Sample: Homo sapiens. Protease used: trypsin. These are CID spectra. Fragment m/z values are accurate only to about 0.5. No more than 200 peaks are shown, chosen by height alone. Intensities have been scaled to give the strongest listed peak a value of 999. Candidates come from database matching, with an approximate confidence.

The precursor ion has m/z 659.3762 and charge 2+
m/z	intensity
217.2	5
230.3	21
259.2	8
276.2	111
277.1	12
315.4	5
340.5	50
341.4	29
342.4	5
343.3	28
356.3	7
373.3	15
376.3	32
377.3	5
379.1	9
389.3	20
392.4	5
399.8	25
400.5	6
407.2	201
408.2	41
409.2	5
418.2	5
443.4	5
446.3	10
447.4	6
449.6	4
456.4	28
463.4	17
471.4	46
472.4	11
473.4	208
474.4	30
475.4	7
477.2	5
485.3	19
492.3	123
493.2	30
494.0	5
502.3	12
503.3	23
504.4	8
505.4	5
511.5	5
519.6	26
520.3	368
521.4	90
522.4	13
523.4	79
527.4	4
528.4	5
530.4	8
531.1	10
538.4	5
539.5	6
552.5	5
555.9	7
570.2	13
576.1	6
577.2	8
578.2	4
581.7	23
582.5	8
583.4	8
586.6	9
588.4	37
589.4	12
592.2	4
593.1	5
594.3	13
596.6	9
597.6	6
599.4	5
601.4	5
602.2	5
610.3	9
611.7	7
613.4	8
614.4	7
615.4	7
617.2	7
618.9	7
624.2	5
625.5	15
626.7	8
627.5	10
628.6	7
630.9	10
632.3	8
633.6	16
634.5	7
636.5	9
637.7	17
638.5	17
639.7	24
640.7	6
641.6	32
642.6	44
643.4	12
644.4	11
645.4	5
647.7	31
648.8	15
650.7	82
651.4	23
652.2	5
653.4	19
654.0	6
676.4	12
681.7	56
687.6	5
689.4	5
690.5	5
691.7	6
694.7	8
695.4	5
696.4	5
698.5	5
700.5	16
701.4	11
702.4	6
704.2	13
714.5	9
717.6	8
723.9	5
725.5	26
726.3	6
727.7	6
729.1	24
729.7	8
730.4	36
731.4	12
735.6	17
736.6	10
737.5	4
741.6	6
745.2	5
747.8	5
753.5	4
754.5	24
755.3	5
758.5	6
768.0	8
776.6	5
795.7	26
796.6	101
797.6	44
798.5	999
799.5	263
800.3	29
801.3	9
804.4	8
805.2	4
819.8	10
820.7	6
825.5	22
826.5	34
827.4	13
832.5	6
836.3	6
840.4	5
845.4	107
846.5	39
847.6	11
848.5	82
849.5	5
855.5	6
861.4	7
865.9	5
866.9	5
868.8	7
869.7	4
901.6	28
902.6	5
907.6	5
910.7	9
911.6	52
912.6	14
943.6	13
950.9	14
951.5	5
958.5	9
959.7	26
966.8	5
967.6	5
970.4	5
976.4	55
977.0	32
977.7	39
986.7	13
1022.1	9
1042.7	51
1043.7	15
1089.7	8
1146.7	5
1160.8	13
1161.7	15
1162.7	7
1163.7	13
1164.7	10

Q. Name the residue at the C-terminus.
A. Lysine, symbol K.

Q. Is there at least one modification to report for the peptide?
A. Yes. On the peptide: a TMT 6/10/11-plex tag on K9.

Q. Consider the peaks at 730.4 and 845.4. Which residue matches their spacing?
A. Delta = 115.0; match: aspartate (D) (residue mass 115.0).

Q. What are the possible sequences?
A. FQMIPLDPK(tmt) [secure]

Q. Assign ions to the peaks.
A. 276.2 (b2), 376.3 (y1), 377.3 (y1 isotope), 399.8 (y5(2+)), 407.2 (b3), 408.2 (b3 isotope), 473.4 (y2), 474.4 (y2 isotope), 492.3 (a4), 503.3 (b4-NH3), 504.4 (b4-NH3 isotope), 520.3 (b4), 521.4 (b4 isotope), 588.4 (y3), 589.4 (y3 isotope), 650.7 (prec-H2O(2+)), 730.4 (b6), 731.4 (b6 isotope), 798.5 (y5), 799.5 (y5 isotope), 845.4 (b7), 846.5 (b7 isotope), 911.6 (y6), 912.6 (y6 isotope), 1042.7 (y7), 1043.7 (y7 isotope)

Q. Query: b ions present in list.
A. b2, b3, b4, b6 and b7.

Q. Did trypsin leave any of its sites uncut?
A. No, none.

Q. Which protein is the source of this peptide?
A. Thrombospondin-1 (THBS1, P07996), residues 960 to 968.

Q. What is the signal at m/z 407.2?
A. Ion: b3. m/z: 407.2. Corresponds to the first 3 residues (FQM), charge 1+.